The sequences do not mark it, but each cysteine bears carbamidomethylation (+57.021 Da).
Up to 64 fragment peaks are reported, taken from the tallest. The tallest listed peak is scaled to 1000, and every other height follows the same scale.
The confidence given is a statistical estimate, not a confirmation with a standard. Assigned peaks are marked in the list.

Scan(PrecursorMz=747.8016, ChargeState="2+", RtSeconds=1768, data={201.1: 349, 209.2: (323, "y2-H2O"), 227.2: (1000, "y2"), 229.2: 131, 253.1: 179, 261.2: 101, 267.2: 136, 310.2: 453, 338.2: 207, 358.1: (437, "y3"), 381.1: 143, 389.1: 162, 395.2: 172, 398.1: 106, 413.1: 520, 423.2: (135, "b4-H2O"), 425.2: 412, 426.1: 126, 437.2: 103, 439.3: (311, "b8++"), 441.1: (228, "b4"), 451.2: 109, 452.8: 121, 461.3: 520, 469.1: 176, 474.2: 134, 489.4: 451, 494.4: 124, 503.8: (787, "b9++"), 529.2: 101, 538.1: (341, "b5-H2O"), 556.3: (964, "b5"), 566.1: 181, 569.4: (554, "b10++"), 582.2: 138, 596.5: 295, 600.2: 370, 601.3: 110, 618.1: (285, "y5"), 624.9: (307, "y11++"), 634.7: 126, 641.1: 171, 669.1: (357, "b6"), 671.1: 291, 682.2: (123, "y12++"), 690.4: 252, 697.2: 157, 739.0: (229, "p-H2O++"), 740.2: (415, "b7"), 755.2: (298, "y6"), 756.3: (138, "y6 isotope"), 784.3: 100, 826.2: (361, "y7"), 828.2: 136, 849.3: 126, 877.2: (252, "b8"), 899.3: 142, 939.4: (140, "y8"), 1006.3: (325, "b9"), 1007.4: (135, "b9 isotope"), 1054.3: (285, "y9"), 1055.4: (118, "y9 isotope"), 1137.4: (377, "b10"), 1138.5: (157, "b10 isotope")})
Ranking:
  MDGHDIAHEMMAH - 99%
PTMs: none
Formula: C60H91N19O20S3
Monoisotopic mass: 1493.5850 Da
Bond coverage: 10 of 12
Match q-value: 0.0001
From protein: Probable metal-binding protein YrpE (yrpE, O05410)
Residues: 239-251
Precursor neutral mass: 1493.589 Da

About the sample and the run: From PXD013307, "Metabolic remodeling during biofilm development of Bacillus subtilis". Organism of origin: Bacillus subtilis subsp. subtilis NCIB 3610 = ATCC 6051 = DSM 10. The peptides come from proteins digested with trypsin. The fragmentation method was HCD. Fragment masses are of low resolution, good to about 0.5 m/z.